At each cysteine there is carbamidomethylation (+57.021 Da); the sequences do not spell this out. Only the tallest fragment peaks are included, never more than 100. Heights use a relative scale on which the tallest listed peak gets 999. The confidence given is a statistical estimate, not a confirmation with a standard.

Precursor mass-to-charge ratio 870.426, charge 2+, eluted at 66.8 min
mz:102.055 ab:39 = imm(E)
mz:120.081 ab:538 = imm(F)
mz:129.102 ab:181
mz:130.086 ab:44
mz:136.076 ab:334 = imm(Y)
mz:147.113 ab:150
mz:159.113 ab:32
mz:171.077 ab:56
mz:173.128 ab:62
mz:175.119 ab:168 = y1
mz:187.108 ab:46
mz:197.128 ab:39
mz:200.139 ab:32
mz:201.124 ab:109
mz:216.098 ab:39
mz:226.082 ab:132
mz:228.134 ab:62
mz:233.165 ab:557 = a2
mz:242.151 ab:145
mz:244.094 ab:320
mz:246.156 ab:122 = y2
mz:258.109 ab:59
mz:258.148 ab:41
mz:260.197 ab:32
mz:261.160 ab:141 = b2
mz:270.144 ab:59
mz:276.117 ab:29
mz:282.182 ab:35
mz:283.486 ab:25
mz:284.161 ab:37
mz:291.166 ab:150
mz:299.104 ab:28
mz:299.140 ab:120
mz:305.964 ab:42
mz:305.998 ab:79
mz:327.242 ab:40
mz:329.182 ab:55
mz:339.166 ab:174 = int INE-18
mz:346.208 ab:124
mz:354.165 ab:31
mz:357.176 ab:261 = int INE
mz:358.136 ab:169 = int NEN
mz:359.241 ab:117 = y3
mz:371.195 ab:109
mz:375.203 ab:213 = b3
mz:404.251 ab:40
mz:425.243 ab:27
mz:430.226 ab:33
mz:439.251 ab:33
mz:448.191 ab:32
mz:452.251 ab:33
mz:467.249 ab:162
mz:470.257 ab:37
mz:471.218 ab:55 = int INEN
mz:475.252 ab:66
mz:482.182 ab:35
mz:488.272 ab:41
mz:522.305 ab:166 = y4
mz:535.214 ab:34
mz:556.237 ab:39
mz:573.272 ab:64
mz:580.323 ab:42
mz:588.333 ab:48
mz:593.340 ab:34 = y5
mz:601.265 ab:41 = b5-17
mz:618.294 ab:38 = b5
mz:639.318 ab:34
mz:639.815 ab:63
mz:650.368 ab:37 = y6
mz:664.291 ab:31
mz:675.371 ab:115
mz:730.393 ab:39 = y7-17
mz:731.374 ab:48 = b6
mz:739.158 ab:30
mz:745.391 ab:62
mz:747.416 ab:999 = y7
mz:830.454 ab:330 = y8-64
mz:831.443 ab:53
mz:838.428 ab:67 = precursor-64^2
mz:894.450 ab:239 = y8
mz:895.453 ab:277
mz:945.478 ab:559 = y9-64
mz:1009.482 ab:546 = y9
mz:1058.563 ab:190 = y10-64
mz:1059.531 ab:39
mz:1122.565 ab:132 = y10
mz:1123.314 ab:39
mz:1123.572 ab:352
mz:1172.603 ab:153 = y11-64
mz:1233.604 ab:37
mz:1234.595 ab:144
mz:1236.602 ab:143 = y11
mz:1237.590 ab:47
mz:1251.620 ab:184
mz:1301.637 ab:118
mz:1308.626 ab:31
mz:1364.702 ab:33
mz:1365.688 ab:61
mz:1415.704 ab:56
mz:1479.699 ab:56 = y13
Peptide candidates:
1. FINENIDM[+15.9949]PGAYLAR 0.99
Share of listed intensity explained: 57%
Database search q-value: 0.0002
Protein match: Aminotransferase (CD630_25150, Q182K1)
Location: 95-109
Taxon: Clostridioides difficile
Neutral mass: 1738.837 Da

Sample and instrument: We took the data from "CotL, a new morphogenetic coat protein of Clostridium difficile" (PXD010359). Organism: Clostridioides difficile 630. Recorded for this sample: strain: 630; material: spores; extract: total spore proteins, urea 8 M. The proteins underwent trypsin digestion. MS/MS on Q Exactive HF, fragmentation by HCD.